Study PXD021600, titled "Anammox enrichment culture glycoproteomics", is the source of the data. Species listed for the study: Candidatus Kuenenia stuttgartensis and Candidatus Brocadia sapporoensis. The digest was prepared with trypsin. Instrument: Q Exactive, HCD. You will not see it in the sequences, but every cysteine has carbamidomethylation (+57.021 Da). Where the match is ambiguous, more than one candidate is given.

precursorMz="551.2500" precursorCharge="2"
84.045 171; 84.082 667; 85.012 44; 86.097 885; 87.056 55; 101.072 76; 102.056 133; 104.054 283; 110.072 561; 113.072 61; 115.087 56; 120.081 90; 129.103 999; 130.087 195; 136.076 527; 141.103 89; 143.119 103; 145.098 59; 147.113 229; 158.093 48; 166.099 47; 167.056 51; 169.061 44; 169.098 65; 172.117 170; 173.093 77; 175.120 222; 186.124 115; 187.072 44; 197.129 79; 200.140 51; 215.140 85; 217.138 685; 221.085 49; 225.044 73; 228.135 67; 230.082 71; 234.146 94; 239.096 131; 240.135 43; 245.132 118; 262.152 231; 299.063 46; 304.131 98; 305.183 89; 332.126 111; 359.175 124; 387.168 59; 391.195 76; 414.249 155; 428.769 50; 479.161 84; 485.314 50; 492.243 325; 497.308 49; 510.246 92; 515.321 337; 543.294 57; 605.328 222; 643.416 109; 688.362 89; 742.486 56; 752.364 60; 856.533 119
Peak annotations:
84.05	imm(E-H2O)
86.10	imm(L/I)
102.06	a1+
104.05	imm(M)
136.08	imm(Y)
158.09	y1-NH3+
169.06	b2-H2O+
175.12	y1+
187.07	b2+
262.15	y2+
332.13	b3-H2O+
391.20	y3+
479.16	b4-H2O+
492.24	y4+
605.33	y5+
688.36	y6-CH4SO+
752.36	y6+
Proposed sequence: EGYM[+15.9949]ITESR, firm
PTMs: oxidation on M4 | Precursor mass error: +4.2 ppm | Backbone bonds with an ion: 7 of 8 | Observed mass: 1100.485 Da | Order not shown by the fragments: E1-G2